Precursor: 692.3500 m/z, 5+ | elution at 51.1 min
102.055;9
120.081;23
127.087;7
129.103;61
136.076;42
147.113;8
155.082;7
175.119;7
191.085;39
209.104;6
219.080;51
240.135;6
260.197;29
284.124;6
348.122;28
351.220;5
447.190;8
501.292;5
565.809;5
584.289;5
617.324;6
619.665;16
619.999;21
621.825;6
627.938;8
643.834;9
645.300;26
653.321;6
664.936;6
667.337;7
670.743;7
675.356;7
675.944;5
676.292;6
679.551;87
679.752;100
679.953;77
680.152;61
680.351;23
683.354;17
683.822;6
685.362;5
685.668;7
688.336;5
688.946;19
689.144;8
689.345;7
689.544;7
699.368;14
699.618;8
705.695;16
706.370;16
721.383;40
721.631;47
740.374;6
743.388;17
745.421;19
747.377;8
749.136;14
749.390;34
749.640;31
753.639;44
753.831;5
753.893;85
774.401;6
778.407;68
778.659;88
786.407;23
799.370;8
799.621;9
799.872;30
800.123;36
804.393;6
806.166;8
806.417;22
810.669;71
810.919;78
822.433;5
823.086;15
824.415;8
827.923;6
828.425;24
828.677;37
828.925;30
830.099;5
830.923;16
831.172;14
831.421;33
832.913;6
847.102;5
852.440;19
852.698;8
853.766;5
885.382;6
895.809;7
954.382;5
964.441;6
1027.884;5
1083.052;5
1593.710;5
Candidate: M[Oxidation]AEVEAQKAQQLEEARLQEEEQKKEELAR
Estimated probability: 0.90
Next best: nothing close
Modifications: oxidation on M1
Calculated monoisotopic mass: 3456.7155 Da
Precursor error: -0.5 ppm
Backbone bonds with an ion: 12 of 28
Species: Homo sapiens
Measured neutral mass: 3456.714 Da
Fragment matches: 679.75 prec-CH4SO^5+ isotope, 679.55 prec-CH4SO^5+, 679.95 prec-CH4SO^5+ 2nd isotope, 680.15 prec-CH4SO^5+ 3rd isotope, 219.08 b2, 191.09 a2, 348.12 b3, 806.42 y13-H2O^2+, 620.00 y15^3+ isotope, 852.44 y21^3+, 745.42 y6, 688.95 prec-NH3^5+, 743.39 y18^3+, 619.67 y15^3+, 705.70 y17^3+, 102.06 imm. E, 689.14 prec-NH3^5+ isotope, 447.19 b4, 175.12 y1, 689.54 prec-NH3^5+ 3rd isotope, 689.35 prec-NH3^5+ 2nd isotope, 155.08 b2-CH4SO, 617.32 y5, 284.12 b3-CH4SO, 621.83 y10-NH3^2+, 501.29 y8^2+, 565.81 y9^2+

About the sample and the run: Taxon: Homo sapiens. Cleavage enzyme: trypsin. Note that fragmentation was by HCD.